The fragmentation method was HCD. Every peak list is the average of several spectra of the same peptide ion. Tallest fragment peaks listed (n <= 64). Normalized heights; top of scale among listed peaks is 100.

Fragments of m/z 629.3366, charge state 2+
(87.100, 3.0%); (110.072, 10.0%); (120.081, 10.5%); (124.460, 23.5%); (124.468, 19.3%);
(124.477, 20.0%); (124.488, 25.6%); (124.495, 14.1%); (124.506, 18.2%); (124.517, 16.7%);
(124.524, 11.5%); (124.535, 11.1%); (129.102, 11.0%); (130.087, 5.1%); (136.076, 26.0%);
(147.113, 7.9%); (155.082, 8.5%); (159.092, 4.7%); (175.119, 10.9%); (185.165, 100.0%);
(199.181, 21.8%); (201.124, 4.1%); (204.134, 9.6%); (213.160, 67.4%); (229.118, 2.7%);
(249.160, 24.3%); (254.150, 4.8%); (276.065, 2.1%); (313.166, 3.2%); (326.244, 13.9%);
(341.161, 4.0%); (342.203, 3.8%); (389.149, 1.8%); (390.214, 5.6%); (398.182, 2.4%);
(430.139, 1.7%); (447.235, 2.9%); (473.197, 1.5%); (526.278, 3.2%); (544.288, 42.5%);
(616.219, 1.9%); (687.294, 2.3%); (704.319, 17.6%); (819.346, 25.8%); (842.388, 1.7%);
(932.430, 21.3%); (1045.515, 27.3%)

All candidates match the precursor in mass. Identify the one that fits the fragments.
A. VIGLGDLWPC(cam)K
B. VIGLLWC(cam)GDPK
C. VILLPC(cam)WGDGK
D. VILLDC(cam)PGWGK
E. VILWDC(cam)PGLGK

Answer: D (VILLDC(cam)PGWGK).

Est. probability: 0.99
Explained peaks: 147.11 is y1 +K | 204.13 is y2 +G | 390.21 is y3 +W | 447.24 is y4 +G | 544.29 is y5 +P | 704.32 is y6 +C(cam) | 819.35 is y7 +D | 932.43 is y8 +L | 1045.52 is y9 +L | 213.16 is b2 +VI | 326.24 is b3 +L | 129.10 is y1-18 | 130.09 is y1-17 | 687.29 is y6-17 | 185.17 is a2 | 155.08 is int(PG) | 201.12 is int(LD-28) | 229.12 is int(LD) | 276.07 is int(DC(cam)) | 341.16 is int(PGW) | 342.20 is int(LLD) | 389.15 is int(LDC(cam)) | 398.18 is int(PGWG) | 430.14 is int(DC(cam)PG) | 159.09 is immonium W